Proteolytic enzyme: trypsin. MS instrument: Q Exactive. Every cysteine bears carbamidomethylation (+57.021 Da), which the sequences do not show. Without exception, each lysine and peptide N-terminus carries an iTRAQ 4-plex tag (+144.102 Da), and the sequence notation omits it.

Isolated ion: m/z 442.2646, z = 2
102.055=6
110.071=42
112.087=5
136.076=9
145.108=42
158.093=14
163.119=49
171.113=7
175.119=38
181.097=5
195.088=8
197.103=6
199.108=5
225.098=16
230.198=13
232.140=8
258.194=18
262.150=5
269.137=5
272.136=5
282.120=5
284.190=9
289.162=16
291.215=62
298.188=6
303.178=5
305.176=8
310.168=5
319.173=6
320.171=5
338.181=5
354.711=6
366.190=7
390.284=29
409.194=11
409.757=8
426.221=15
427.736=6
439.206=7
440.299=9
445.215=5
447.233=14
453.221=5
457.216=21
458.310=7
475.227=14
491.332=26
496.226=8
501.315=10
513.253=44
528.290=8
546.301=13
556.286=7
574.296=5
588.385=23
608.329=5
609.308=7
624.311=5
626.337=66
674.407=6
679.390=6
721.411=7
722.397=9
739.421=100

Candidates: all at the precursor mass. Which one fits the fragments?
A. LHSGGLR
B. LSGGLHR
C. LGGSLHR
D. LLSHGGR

LLSHGGR, listed as D.

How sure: 99%
Explained peaks: 110.071 -> imm. H, 112.087 -> imm. R-NH3, 145.108 -> whole tag, 158.093 -> y1-NH3, 175.119 -> y1, 230.198 -> a1, 232.140 -> y2, 258.194 -> b1, 272.136 -> y3-NH3, 282.120 -> int. SHG, 289.162 -> y3, 298.188 -> b4²⁺, 320.171 -> int. LSH-H2O, 338.181 -> int. LSH, 409.194 -> y4-NH3, 426.221 -> y4, 440.299 -> b3-H2O, 458.310 -> b3, 496.226 -> y5-NH3, 513.253 -> y5, 608.329 -> y6-H2O, 609.308 -> y6-NH3, 626.337 -> y6